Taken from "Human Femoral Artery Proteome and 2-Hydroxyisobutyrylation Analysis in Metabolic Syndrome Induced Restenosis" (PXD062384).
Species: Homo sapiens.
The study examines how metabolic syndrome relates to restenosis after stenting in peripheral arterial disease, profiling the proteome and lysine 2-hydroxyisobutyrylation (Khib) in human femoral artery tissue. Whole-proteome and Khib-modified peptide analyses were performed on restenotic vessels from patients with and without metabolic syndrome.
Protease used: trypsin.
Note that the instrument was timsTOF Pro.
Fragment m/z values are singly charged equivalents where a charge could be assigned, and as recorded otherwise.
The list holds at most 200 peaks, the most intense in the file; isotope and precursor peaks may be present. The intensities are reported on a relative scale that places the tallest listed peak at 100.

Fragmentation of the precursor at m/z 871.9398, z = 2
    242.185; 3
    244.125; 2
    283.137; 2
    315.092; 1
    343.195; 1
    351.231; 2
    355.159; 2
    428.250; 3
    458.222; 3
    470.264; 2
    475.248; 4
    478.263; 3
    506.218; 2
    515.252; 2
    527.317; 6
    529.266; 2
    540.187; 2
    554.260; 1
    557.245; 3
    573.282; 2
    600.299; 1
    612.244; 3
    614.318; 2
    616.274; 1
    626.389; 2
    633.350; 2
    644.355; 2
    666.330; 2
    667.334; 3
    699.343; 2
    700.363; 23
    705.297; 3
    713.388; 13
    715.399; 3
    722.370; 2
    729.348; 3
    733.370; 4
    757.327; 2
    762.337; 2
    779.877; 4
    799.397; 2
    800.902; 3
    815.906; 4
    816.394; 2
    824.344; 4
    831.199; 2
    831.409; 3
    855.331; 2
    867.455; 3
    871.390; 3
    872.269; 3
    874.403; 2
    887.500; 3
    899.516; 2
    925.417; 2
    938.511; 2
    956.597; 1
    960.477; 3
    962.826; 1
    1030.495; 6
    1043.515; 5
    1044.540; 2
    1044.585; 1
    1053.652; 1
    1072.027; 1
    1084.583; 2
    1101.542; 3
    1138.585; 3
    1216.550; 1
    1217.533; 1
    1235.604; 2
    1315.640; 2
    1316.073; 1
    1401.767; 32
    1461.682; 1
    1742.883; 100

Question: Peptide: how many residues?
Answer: Its length is 16 residues.

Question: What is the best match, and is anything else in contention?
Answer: {"IADKVDAAQMPQEAQK": "confident"}

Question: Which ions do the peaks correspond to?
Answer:
| m/z | ion |
|---|---|
| 475.248 | y4 |
| 700.363 | y6 |
| 831.409 | y7 |
| 1030.495 | y9 |
| 1101.542 | y10 |
| 1216.550 | y11 |
| 1315.640 | y12 |
| 722.370 | y13(2+) |
| 779.877 | y14(2+) |
| 428.250 | b4 |
| 527.317 | b5 |
| 713.388 | b7 |
| 1043.515 | b10 |
| 699.343 | b13(2+) |
| 458.222 | y4-NH3 |
| 1742.883 | precursor |
| 343.195 | int. DKV |
| 355.159 | int. PQE |
| 554.260 | int. PQEAQ |

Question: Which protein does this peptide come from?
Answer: Dystrophin (DMD, P11532), residues 1397 to 1412.

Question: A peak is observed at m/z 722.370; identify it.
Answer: m/z 722.370 is y13(2+): the last 13 residues (KVDAAQMPQEAQK), charge 2+.

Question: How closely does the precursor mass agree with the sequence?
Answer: Referenced to the computed m/z of 871.9407, the error is -1.1 ppm.